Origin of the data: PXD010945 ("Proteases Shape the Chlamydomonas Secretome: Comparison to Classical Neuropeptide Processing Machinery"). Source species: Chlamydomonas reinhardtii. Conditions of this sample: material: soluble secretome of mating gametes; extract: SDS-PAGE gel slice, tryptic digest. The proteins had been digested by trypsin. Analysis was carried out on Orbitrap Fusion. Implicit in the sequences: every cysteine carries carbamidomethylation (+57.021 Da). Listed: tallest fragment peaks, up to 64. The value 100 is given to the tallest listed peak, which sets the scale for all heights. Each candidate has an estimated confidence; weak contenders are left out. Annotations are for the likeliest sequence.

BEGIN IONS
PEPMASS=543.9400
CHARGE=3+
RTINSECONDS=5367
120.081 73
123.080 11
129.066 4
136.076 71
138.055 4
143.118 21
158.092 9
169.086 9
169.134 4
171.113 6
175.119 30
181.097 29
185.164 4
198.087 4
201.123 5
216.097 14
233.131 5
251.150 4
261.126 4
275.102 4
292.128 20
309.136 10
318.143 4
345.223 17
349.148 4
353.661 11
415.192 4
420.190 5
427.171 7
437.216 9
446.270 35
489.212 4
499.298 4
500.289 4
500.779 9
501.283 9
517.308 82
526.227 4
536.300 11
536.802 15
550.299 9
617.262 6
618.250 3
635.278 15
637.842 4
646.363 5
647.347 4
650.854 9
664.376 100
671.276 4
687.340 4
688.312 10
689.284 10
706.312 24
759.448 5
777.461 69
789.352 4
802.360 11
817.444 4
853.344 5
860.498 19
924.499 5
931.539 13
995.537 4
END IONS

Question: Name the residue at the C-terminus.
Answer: Arginine (R)

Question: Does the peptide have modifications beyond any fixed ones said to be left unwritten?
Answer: Affirmative: oxidation on M8.

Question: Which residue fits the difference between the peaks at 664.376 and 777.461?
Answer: That is a gap of 113.085, so it matches leucine or isoleucine (L/I) (residue mass 113.084).

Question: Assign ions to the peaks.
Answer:
ion	m/z
y1 +R	175.12
y3 +GL	345.22
y4 +T	446.27
y5 +A	517.31
y6 +F	664.38
y7 +L	777.46
y8 +M[Oxidation]	924.50
y9 +A	995.54
b2 +YQ	292.13
b3 +G	349.15
b4 +A	420.19
b6 +SQ	635.28
b7 +A	706.31
b8 +M[Oxidation]	853.34
y1-NH3	158.09
y5-H2O	499.30
y5-NH3	500.29
y6-H2O	646.36
y6-NH3	647.35
y7-H2O	759.45
y8-CH4SO	860.50
y9-CH4SO	931.54
b2-NH3	275.10
b5-H2O	489.21
b6-H2O	617.26
b6-NH3	618.25
b7-H2O	688.31
b7-NH3	689.28
b8-CH4SO	789.35
int. GA	129.07
int. GL-CO	143.12
int. GL	171.11
int. SQ-H2O	198.09
int. SQ	216.10
int. M[Oxidation]L-CO	233.13
int. M[Oxidation]L	261.13
immonium F	120.08
immonium Y	136.08

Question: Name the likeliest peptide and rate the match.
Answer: YQGASQAM[Oxidation]LFATGLR
Reliability: 0.99
Other contenders: none found

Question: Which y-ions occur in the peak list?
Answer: y1, y3, y4, y5, y6, y7, y8 and y9.